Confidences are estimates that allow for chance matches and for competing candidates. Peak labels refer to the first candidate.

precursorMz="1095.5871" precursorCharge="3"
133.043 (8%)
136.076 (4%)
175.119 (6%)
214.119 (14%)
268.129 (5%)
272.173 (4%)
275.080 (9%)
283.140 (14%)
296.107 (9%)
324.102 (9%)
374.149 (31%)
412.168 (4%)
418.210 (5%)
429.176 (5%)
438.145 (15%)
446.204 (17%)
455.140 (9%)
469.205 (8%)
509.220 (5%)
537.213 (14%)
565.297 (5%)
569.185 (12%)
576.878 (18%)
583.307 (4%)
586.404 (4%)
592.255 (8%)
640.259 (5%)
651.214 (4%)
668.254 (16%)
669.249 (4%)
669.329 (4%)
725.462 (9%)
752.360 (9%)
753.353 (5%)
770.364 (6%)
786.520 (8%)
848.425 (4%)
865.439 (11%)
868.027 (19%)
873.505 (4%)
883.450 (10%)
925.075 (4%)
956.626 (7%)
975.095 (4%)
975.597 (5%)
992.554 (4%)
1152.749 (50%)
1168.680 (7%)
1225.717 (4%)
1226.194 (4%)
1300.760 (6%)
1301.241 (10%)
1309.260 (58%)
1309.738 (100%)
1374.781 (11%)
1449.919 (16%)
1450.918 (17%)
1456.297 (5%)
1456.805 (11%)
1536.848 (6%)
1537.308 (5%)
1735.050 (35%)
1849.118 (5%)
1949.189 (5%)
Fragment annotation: 1309.260: y26^2 | 1152.749: y11 | 1735.050: y17 | 374.149: b3 | 868.027: y17^2 | 576.878: y11^2 | 1450.918: y14 13C | 1449.919: y14 | 668.254: b5 | 438.145: int. NC[Carbamidomethyl]Y | 537.213: b4 | 214.119: b2 | 283.140: int. PAN | 569.185: int. NC[Carbamidomethyl]YM | 1456.805: y28^2 13C | 1374.781: y27^2 | 455.140: int. C[Carbamidomethyl]YM | 324.102: int. C[Carbamidomethyl]Y | 296.107: int. C[Carbamidomethyl]Y-CO | 725.462: y14^2 | 275.080: int. NC[Carbamidomethyl] | 133.043: immonium C(cam) | 786.520: y7 | 469.205: int. PANGE | 956.626: y9 | 175.119: y1 | 1949.189: y19 | 1456.297: y28^2 | 509.220: a4 | 975.597: y19^2 13C | 640.259: a5 | 583.307: int. PTSPSI | 136.076: immonium Y | 586.404: y5 | 975.095: y19^2
Proposed peptide: VNC[Carbamidomethyl]YMPANGETVTLPTSPSIPVGISLGLLKR
Posterior probability: 90%
Molecular formula: C145H242N38O44S2
Matched intensity: 64%
Cleavages seen: 12 of 30
Protein: Integrator complex subunit 11 (INTS11, Q5TA45)
Residues: 433-463
Species: Homo sapiens
Stretches of unproven order: V1-N2, P6-V12, T13-L14, P15-S17, P18-I20, P21-V22, G23-I24, S25-L26, G27-K30

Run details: The sample derives from Homo sapiens. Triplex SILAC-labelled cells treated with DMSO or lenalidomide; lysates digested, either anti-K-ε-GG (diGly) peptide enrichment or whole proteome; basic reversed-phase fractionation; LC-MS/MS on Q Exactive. Sample conditions: extract: whole proteome; method: triplex SILAC (light/medium/heavy), basic reversed-phase fractionation, Q Exactive; silac mix: light DMSO, medium lenalidomide 1 uM, heavy lenalidomide 10 uM; fraction: 07. Proteolysis: trypsin. Ion dissociation was performed by HCD.